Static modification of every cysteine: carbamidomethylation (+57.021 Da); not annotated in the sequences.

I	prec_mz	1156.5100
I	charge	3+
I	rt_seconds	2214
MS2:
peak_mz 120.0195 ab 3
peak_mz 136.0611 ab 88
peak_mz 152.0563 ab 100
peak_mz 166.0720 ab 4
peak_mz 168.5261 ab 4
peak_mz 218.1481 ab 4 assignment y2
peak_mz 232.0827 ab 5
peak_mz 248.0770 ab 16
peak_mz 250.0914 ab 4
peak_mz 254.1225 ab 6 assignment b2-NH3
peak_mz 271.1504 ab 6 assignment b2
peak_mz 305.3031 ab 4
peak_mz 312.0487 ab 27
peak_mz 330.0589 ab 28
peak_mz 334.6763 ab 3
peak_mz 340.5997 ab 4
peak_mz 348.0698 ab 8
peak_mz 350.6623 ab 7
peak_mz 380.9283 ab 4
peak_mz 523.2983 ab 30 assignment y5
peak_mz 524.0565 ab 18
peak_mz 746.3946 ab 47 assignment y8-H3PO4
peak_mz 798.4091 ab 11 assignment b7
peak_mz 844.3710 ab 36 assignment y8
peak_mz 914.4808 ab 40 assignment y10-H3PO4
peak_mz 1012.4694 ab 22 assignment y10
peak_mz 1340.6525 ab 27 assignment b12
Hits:
* NRPETSLNQSNVTTEDM[+15.9949]YTNGSPAPGS[+79.9663]PAHAK | tentative

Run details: The biological material was derived from Mus musculus. The sample: strain: MMTV-PyMT tumour-derived cancer cells; material: cultured tumour epithelial cells; time: 2 days; extract: phosphopeptides (TiO2 enrichment). Peptides were produced with trypsin as the protease. Tandem mass spectra were obtained on Q Exactive.